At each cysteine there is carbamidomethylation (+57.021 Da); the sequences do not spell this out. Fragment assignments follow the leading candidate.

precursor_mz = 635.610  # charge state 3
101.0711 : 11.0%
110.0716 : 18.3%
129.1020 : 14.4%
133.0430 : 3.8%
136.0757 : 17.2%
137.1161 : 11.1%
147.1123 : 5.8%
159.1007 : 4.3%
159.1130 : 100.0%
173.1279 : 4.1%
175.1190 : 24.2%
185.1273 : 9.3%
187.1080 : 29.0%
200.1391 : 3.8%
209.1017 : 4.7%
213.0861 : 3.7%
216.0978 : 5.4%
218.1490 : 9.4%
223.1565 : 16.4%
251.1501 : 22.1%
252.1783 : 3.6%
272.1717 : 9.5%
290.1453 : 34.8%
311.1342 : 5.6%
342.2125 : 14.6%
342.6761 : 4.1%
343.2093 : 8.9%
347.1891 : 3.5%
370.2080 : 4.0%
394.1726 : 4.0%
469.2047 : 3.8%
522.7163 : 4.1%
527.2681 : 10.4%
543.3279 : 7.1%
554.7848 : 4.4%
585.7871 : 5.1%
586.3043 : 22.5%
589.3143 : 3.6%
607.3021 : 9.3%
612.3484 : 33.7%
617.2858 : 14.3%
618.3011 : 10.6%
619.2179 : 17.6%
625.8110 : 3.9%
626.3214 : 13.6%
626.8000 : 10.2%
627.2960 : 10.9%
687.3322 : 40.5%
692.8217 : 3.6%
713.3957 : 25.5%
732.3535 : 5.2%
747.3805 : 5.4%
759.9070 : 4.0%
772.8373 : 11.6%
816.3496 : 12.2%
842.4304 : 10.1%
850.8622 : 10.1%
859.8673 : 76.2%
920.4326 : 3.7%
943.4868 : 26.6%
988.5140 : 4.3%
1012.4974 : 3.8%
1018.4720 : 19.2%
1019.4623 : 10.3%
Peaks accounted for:
  147.1123 y1 +K
  218.1490 y2 +A
  347.1891 y3 +E
  589.3143 y5 +LE
  747.3805 y7 +SA
  1012.4974 y9 +HQ
  692.8217 y12(2+) +DQE
  772.8373 y13(2+) +C
  816.3496 y14(2+) +S
  859.8673 y15(2+) +S
  187.1080 b2 +SV
  129.1020 y1-18
  200.1391 y2-18
  626.8000 y11-17(2+)
  850.8622 y15-18(2+)
  159.1130 a2
  101.0711 immonium Q
  110.0716 immonium H
  133.0430 immonium C(cam)
  627.2960 y11-17(2+) 13C
Likeliest peptide: SVSSCDQEHQSALEEAK (good, 90%)
PTMs: only the fixed ones; Molecular formula: C75H121N23O33S; Bond coverage: 10 of 16; Protein: SPARC-related modular calcium-binding protein 2 (SMOC2, Q9H3U7); Position in protein: 212-228; Taxon: Homo sapiens; Precursor neutral mass: 1903.808 Da

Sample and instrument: Organism: Homo sapiens. Fragment ions were generated by HCD.